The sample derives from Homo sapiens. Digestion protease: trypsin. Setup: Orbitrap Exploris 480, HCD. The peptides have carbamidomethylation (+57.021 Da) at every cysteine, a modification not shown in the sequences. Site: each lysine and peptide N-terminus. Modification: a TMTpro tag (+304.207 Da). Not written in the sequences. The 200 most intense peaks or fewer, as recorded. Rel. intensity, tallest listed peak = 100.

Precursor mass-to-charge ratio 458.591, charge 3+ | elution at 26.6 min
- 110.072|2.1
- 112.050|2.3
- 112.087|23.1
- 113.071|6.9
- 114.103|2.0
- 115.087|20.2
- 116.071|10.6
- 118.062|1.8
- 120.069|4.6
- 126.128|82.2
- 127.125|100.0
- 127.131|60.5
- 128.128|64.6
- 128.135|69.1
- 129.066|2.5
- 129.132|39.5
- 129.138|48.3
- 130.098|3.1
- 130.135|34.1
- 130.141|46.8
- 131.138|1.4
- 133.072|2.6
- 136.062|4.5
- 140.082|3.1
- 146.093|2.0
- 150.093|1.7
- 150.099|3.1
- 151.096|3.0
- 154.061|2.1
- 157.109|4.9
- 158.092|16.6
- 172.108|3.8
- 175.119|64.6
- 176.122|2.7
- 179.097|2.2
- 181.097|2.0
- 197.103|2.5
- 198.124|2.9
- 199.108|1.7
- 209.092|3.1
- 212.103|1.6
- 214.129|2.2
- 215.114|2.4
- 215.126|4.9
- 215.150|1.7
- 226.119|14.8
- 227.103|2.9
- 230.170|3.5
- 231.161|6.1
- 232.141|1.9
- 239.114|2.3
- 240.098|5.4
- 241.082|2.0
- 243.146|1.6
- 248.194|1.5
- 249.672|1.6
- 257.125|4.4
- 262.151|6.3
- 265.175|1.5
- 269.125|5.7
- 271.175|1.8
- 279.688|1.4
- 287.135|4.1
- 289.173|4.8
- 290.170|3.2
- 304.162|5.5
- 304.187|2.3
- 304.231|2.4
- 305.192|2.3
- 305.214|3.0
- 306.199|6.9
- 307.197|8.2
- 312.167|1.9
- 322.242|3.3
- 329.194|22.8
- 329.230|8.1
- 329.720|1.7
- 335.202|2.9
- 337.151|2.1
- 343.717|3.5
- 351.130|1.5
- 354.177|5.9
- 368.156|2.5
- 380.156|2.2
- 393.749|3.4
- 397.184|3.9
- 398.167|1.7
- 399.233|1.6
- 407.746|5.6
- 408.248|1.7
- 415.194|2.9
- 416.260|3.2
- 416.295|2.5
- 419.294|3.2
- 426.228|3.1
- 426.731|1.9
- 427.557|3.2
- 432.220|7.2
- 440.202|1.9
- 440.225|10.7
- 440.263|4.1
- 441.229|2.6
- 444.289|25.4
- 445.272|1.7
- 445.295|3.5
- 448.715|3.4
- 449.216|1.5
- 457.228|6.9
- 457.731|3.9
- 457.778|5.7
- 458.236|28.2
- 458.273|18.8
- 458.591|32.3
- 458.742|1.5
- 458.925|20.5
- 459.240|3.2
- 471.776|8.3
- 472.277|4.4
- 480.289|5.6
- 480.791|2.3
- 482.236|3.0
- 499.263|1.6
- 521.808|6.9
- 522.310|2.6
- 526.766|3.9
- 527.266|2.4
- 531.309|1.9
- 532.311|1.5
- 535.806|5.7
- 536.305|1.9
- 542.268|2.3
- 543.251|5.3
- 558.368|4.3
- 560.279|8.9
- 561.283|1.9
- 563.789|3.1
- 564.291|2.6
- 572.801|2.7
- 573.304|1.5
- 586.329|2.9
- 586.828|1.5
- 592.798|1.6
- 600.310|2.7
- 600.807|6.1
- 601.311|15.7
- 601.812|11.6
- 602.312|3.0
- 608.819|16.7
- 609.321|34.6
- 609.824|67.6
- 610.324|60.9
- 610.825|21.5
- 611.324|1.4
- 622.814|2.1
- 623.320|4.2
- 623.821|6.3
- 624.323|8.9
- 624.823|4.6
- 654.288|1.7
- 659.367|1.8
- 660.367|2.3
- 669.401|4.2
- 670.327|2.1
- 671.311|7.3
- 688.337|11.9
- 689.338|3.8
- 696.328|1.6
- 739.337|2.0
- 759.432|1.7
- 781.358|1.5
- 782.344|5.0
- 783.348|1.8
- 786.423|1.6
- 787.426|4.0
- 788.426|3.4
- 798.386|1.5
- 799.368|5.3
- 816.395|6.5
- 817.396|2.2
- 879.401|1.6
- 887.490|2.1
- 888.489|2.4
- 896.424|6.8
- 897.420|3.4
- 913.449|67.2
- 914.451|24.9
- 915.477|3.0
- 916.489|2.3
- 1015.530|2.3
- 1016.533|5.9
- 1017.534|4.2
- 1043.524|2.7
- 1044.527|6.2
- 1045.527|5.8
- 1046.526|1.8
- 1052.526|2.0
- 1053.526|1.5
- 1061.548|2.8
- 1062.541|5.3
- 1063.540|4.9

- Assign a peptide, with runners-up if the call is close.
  {"RPQQQQER": "confident, 99%"}

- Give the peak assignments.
  112.09 = immonium R-NH3 | 126.13 = reporter ion | 127.13 = reporter ion | 127.13 = reporter ion | 128.13 = reporter ion | 128.14 = reporter ion | 129.13 = reporter ion | 129.14 = reporter ion | 130.14 = reporter ion | 130.14 = reporter ion | 131.14 = reporter ion | 157.11 = y1-H2O+ | 158.09 = y1-NH3+ | 175.12 = y1+ | 176.12 = y1+ 13C | 231.16 = b1++ | 271.18 = b2-NH3++ | 279.69 = b2++ | 287.14 = y2-NH3+ | 304.16 = y2+ | 305.21 = cleaved tag | 335.20 = b3-NH3++ | 343.72 = b3++ | 354.18 = int(PQQ) | 399.23 = b4-NH3++ | 407.75 = b4++ | 408.25 = b4++ 13C | 415.19 = y3-NH3+ | 432.22 = y3+ | 448.72 = y7-NH3++ | 449.22 = y7-NH3++ 13C | 458.59 = prec+++ | 458.93 = prec+++ 13C | 471.78 = b5++ | 472.28 = b5++ 13C | 482.24 = int(PQQQ) | 535.81 = b6++ | 536.31 = b6++ 13C | 542.27 = y4-H2O+ | 543.25 = y4-NH3+ | 558.37 = b2+ | 560.28 = y4+ | 561.28 = y4+ 13C | 669.40 = b3-NH3+ | 670.33 = y5-H2O+ | 671.31 = y5-NH3+ | 688.34 = y5+ | 689.34 = y5+ 13C | 739.34 = int(PQQQQE) | 798.39 = y6-H2O+ | 799.37 = y6-NH3+ | 816.40 = y6+ | 817.40 = y6+ 13C | 896.42 = y7-NH3+ | 897.42 = y7-NH3+ 13C | 913.45 = y7+ | 914.45 = y7+ 13C